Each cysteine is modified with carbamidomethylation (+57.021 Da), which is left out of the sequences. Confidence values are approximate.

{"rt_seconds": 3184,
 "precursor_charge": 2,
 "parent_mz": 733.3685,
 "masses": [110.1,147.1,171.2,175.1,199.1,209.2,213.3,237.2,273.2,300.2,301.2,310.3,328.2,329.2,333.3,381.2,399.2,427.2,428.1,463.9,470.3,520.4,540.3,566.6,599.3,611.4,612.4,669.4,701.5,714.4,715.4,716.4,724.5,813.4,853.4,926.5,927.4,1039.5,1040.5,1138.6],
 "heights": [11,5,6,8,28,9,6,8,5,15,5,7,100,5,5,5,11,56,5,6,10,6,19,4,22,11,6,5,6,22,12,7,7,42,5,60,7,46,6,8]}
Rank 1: (+26.02)-DGEVIIVDEHTGR
Confidence: fairly confident
Mods: an acetaldehyde adduct on the N-terminus; Calculated monoisotopic mass: 1464.7209 Da; Share of listed intensity explained: 84%; Observed mass: 1464.722 Da
Annotation:
328.2 b3
926.5 y8
427.2 b4
1039.5 y9
813.4 y7
199.1 b2
714.4 y6
599.3 y5
540.3 b5
300.2 a3
715.4 y6 iso1
399.2 a4
110.1 imm. H
470.3 y4
1138.6 y10
175.1 y1
310.3 b3-H2O
927.4 y8 iso1
171.2 a2
520.4 y9++
1040.5 y9 iso1
463.9 y8++
333.3 y3
428.1 b4 iso1

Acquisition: The sample originates from Salmonella phage SPN3US. The protein sample was treated with trypsin for digestion. Spectrometer: Orbitrap Fusion Lumos. Fragment masses are of low resolution, good to about 0.5 m/z.